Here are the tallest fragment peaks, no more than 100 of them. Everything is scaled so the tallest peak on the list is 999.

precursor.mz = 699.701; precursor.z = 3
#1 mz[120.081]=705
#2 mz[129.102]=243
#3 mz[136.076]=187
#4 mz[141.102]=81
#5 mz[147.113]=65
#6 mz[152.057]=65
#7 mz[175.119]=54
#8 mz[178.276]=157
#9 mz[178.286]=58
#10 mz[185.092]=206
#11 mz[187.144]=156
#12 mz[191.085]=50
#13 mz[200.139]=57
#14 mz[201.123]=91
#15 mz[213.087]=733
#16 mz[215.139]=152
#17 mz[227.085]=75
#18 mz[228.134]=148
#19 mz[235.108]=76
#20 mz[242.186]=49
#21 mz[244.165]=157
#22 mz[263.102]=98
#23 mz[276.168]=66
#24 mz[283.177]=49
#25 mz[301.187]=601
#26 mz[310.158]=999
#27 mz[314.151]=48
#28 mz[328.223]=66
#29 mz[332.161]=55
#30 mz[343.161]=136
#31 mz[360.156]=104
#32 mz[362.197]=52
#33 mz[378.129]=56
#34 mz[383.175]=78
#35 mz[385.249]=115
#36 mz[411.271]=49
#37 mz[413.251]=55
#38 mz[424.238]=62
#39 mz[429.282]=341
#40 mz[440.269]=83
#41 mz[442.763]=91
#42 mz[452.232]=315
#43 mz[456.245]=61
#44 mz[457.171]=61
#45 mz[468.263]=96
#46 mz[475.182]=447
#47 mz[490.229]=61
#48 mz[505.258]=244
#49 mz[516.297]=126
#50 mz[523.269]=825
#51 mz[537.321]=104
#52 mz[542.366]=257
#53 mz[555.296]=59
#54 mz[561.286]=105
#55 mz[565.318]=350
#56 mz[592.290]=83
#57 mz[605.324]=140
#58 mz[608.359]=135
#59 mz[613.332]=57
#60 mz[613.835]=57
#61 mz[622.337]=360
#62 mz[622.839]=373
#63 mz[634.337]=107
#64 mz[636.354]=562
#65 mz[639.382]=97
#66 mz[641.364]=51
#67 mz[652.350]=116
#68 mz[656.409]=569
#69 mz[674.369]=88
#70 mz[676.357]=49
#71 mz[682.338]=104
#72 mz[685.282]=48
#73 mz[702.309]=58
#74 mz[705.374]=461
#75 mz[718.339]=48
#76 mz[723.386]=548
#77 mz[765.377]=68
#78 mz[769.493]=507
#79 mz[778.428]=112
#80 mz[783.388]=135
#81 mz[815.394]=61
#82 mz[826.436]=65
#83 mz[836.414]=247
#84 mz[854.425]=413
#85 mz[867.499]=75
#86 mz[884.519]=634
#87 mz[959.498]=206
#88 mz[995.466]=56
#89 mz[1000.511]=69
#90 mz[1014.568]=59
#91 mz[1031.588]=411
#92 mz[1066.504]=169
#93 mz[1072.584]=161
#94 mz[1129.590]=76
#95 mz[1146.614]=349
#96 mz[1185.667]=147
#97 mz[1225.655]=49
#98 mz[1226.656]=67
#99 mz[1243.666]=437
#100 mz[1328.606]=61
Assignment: no reliable match
Neutral mass: 2096.081 Da

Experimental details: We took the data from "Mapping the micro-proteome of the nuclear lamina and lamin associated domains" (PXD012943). This sample is of Mus musculus origin. Proteolytic enzyme: trypsin. Spectra were acquired by HCD fragmentation; the instrument was LTQ Orbitrap.